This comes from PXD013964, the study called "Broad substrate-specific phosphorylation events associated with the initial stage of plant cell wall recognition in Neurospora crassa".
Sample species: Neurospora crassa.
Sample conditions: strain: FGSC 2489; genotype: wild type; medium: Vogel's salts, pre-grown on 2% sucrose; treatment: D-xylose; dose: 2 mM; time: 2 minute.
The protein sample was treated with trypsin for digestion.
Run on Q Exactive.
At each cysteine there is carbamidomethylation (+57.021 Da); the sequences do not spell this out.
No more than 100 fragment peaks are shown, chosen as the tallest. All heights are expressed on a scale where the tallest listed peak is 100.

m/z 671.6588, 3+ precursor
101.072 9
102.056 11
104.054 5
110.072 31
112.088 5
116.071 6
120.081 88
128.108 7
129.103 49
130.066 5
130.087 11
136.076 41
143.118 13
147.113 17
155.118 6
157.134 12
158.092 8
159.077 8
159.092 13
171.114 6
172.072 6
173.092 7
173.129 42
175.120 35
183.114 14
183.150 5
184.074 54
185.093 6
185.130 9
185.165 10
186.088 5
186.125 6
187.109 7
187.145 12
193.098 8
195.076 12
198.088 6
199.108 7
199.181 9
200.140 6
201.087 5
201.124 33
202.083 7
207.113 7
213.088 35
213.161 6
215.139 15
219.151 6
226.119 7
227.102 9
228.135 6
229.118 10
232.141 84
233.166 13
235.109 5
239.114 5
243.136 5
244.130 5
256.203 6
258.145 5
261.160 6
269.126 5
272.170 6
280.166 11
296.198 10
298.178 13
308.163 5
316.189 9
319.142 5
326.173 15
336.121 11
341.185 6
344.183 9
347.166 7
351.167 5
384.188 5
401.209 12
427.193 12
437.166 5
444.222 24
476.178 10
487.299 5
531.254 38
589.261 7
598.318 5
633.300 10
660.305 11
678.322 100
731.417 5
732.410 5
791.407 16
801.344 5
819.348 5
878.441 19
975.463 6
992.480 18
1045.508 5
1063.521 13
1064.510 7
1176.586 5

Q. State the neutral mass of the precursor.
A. 2011.955 Da; that is (m/z − 1.00728) times 3.

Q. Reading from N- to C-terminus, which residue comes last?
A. Arginine (R).

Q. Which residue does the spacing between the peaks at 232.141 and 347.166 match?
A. The spacing comes out at 115.025. That corresponds to aspartate (D), residue mass 115.027.

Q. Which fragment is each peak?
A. y1+ = 175.12, y2+ = 232.14, y3+ = 347.17, y4+ = 444.22, y5+ = 531.25, y6+ = 678.32, y7+ = 791.41, y8+ = 878.44, y9+ = 992.48, y10+ = 1063.52, b3+ = 344.18, b4+ = 401.21, y1-NH3+ = 158.09, y4-NH3+ = 427.19, y9-NH3+ = 975.46, y10-H2O+ = 1045.51, b2-H2O+ = 213.09, b3-H2O+ = 326.17, b8-H2O+ = 819.35, a1+ = 116.07, a3+ = 316.19, IG-CO internal = 143.12, LA-CO internal = 157.13, GT internal = 159.08, IG internal = 171.11, SI-CO internal = 173.13, SI-H2O internal = 183.11, NS-H2O internal = 184.07, SP internal = 185.09, LA internal = 185.13, AN internal = 186.09, SI internal = 201.12, NS internal = 202.08, FS-CO internal = 207.11, DL internal = 229.12, IF-CO internal = 233.17, FS internal = 235.11, SIG internal = 258.15, IF internal = 261.16, GYD internal = 336.12, TGYD internal = 437.17, immonium R-NH3 = 112.09, immonium F = 120.08, immonium Y = 136.08

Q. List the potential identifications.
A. {"(+42.01)-TSIGTGYDLANSIFSPDGR": 0.99}

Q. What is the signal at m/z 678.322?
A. The peak at m/z 678.322 is y6+: the last 6 residues (FSPDGR), charge 1+.

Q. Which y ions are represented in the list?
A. y1, y2, y3, y4, y5, y6, y7, y8, y9 and y10.